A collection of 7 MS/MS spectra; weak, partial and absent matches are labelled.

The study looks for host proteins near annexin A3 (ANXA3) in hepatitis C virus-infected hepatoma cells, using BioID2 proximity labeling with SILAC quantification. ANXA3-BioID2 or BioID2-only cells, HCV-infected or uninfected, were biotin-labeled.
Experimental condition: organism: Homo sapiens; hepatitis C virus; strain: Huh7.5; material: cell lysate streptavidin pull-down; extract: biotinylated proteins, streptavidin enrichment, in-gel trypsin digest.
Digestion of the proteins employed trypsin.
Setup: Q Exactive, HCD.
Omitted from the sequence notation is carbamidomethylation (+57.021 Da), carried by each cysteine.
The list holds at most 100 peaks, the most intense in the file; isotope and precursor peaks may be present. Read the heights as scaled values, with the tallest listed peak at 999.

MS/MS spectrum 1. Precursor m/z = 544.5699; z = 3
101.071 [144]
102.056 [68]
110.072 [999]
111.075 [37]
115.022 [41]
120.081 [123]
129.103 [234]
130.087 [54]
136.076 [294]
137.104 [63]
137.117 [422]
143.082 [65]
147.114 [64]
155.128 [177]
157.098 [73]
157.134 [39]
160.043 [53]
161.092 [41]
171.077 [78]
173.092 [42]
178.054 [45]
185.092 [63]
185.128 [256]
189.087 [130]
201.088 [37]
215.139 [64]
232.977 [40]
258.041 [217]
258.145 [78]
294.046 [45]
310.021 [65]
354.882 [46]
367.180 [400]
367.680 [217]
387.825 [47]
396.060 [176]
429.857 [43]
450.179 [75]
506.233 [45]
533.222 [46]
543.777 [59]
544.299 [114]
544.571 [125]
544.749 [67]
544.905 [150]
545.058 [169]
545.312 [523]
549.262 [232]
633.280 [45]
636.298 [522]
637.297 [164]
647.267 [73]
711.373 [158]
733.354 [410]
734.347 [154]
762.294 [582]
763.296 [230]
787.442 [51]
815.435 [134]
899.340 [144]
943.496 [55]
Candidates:
- DR[Label:13C(6)15N(4)]DYSDHPSGGSYR[Label:13C(6)15N(4)], 80%
- another sequence or form, 20%
Fragment assignments:
imm(H)	110.07
imm(H) M+1	111.08
imm(Y)	136.08
int PS-CO	157.10
int PS	185.09
y1	185.13
y7++	367.18
y7++ M+1	367.68
b7++	450.18
b9-H2O++	533.22
p+++	544.57
p+++ M+1	544.91
y5	549.26
y6	636.30
y6 M+1	637.30
b5	647.27
y7	733.35
b6	762.29
b6 M+1	763.30
b7	899.34

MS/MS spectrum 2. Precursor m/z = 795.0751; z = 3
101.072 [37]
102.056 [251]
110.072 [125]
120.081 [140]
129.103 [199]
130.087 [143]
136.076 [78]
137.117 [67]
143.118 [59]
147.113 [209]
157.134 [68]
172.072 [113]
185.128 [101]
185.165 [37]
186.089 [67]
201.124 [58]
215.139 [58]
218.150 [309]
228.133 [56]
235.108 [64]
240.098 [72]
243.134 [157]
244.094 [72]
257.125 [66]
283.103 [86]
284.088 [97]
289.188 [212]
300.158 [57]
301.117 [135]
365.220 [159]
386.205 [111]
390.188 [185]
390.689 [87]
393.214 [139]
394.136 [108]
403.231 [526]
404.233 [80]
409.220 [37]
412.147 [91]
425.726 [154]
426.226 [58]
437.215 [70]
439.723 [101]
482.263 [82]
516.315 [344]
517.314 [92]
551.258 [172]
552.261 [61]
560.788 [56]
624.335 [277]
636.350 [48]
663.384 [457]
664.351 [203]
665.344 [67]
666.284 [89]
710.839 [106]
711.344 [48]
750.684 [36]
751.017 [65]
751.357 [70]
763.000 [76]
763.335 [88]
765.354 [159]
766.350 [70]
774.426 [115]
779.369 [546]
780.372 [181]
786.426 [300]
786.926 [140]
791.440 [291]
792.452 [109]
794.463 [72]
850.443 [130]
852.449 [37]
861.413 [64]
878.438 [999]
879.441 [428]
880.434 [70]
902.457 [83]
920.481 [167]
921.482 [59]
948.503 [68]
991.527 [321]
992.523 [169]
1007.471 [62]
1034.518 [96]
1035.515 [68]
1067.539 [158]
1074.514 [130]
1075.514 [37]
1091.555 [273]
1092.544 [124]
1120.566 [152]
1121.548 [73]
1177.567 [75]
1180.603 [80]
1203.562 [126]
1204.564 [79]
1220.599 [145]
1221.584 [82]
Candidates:
- TLDELSQGTTTVKEVAEMDSVK selected as M+2, 25%
- another sequence or form, 75%
Fragment assignments:
imm(Q)	101.07
imm(E)	102.06
y1-H2O	129.10
y1-NH3	130.09
y1	147.11
b2	215.14
y7++	390.19
y7++ M+1	390.69
y8++	439.72
y7	779.37
y7 M+1	780.37
y8-NH3	861.41
y8	878.44
y8 M+1	879.44
y9	1007.47

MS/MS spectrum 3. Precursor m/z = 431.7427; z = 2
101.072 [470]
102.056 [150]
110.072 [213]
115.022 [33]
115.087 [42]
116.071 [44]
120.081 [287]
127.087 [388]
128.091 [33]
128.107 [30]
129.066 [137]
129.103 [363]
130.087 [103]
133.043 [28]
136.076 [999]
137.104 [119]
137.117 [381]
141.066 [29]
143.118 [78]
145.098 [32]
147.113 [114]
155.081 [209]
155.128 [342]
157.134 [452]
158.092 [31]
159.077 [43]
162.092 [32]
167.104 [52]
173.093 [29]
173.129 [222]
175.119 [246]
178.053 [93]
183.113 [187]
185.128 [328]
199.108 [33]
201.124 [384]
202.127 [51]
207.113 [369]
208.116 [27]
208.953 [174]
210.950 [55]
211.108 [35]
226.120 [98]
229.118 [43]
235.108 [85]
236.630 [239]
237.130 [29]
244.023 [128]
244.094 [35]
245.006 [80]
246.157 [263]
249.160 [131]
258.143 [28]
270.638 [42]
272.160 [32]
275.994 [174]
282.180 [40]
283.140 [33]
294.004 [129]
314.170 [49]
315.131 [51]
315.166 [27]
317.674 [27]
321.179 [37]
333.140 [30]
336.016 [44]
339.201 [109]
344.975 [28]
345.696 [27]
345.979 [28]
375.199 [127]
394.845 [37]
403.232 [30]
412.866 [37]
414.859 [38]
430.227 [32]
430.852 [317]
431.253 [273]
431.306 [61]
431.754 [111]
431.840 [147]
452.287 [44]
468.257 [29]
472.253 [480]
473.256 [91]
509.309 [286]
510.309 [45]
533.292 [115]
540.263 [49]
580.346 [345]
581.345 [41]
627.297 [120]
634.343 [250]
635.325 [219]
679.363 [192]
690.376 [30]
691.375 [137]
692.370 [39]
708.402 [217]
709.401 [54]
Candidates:
- GPQAGLGPR[Label:13C(6)15N(4)], 99%
Modified residues: a heavy SILAC label on R9
Calculated monoisotopic mass: 861.4696 Da
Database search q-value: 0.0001
Order not shown by the fragments: none
Fragment assignments:
imm(Q)	101.07
a2	127.09
a2 M+1	128.09
b2	155.08
y1	185.13
y2	282.18
b3	283.14
y3	339.20
y8++	403.23
y4	452.29
y5	509.31
y5 M+1	510.31
y6	580.35
y6 M+1	581.35
y7-NH3	691.38
y7	708.40
y7 M+1	709.40

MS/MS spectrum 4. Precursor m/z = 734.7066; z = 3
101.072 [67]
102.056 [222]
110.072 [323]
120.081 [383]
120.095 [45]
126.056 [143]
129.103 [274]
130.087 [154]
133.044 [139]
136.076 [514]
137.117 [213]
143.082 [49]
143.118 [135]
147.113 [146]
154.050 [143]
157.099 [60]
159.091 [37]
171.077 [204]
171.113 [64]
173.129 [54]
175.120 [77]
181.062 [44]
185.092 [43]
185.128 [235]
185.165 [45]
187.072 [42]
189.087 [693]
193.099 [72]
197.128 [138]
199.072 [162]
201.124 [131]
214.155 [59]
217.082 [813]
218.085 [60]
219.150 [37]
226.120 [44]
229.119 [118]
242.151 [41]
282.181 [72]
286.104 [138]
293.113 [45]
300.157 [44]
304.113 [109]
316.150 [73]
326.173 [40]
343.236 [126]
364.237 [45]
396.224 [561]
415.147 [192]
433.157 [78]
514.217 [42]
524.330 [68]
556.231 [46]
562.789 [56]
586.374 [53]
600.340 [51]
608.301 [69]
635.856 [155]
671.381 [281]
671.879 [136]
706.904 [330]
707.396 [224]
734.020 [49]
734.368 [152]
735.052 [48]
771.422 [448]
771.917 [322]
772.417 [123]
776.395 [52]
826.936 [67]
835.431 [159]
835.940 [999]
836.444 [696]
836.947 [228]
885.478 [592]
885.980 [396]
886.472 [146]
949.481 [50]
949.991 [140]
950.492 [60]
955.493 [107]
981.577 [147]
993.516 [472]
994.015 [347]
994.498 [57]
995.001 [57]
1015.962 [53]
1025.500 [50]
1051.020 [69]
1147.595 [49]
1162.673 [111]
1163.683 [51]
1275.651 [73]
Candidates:
- SESEVEEAAAIIAQR[Label:13C(6)15N(4)]PDNPR[Label:13C(6)15N(4)], 99%
Modified residues: a heavy SILAC label on R15 and a heavy SILAC label on R20
Calculated monoisotopic mass: 2201.0827 Da
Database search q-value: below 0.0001
Order not shown by the fragments: S1-E2, I11-R15, P16-D17
Fragment assignments:
imm(Q)	101.07
imm(E)	102.06
int AA	143.08
y1	185.13
a2	189.09
b2-H2O	199.07
int EV-CO	201.12
b2	217.08
b2 M+1	218.09
int EV	229.12
y2	282.18
b3-H2O	286.10
b3	304.11
int SEV	316.15
y3	396.22
b4-H2O	415.15
b4	433.16
b5-H2O	514.22
y10++	600.34
y5	608.30
y11++	635.86
y12++	671.38
y12++ M+1	671.88
y13++	706.90
y14++	771.42
y14++ M+1	771.92
y14++ M+2	772.42
y15-H2O++	826.94
y15++	835.94
y15++ M+1	836.44
y15++ M+2	836.95
y16++	885.48
y16++ M+1	885.98
y17++	949.99
y17++ M+1	950.49
y8-H2O	955.49
y18++	993.52
y18++ M+1	994.02

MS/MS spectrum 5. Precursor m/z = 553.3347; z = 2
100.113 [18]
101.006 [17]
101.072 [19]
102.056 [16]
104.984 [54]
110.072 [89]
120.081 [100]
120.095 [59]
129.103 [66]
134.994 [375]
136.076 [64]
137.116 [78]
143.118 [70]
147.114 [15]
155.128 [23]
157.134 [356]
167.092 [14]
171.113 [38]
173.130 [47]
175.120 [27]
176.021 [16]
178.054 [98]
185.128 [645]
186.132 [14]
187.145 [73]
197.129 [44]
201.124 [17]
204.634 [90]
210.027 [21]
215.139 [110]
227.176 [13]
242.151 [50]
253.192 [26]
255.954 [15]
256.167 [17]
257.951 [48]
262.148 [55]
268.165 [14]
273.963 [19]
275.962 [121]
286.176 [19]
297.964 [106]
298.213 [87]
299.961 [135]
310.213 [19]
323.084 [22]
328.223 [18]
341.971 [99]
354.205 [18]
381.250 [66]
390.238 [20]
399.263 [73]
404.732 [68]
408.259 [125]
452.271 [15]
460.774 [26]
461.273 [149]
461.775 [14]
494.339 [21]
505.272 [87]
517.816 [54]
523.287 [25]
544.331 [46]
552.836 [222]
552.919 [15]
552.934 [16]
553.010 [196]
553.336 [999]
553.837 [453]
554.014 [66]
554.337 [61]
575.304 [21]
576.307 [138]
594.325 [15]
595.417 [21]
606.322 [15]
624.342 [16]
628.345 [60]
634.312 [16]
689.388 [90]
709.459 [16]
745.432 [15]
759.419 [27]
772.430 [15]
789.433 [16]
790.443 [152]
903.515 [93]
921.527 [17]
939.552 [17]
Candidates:
- ALLTLADGR[Label:13C(6)15N(4)]R[Label:13C(6)15N(4)], 99%
Modified residues: a heavy SILAC label on R9 and a heavy SILAC label on R10
Calculated monoisotopic mass: 1104.6518 Da
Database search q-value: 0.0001
Order not shown by the fragments: G8-R9
Fragment assignments:
a2	157.13
b2	185.13
b2 M+1	186.13
int LT-CO	187.15
int LT-H2O	197.13
int LT	215.14
int LL	227.18
int TLA-H2O	268.17
int TLA	286.18
b3	298.21
int LLT-H2O	310.21
int LLT	328.22
y6++	354.21
b4-H2O	381.25
b4	399.26
y7++	404.73
y3	408.26
b9-H2O++	452.27
b9++	461.27
b9++ M+1	461.78
b5-H2O	494.34
y4-H2O	505.27
y9++	517.82
y4	523.29
p-H2O++	544.33
p++	553.34
p++ M+1	553.84
p++ M+2	554.34
y5-H2O	576.31
y5	594.33
y6-H2O	689.39
y7-H2O	790.44

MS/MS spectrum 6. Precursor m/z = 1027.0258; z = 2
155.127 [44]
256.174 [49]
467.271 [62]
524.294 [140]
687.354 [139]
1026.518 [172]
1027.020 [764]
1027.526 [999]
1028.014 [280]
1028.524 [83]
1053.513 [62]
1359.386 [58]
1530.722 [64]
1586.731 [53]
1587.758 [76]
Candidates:
- TFLR[Label:13C(6)15N(4)]PSPEDEAIYGPNTK[Label:13C(6)15N(2)], 90%
Modified residues: a heavy SILAC label on R4 and a heavy SILAC label on K18
Calculated monoisotopic mass: 2052.0283 Da
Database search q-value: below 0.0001
Order not shown by the fragments: T1-D9, E10-I12, P15-N16
Fragment assignments:
y1	155.13
y2	256.17
y4	467.27
y5	524.29
y6	687.35
p++	1027.02
p++ M+1	1027.53
b9	1053.51

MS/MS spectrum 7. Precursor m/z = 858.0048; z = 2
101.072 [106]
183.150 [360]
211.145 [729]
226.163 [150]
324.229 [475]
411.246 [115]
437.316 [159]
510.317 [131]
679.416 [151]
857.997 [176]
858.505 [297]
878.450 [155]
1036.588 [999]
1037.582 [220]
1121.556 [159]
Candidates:
- LPILNQPSTQIVANAK[Label:13C(6)15N(2)], 90%
Modified residues: a heavy SILAC label on K16
Calculated monoisotopic mass: 1713.9869 Da
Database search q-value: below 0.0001
Order not shown by the fragments: L1-P2, N5-Q6, P7-I11, A13-N14, A15-K16
Fragment assignments:
imm(Q)	101.07
a2	183.15
b2	211.15
y2	226.16
b3	324.23
y4	411.25
b4	437.32
y5	510.32
b6	679.42
y10	1036.59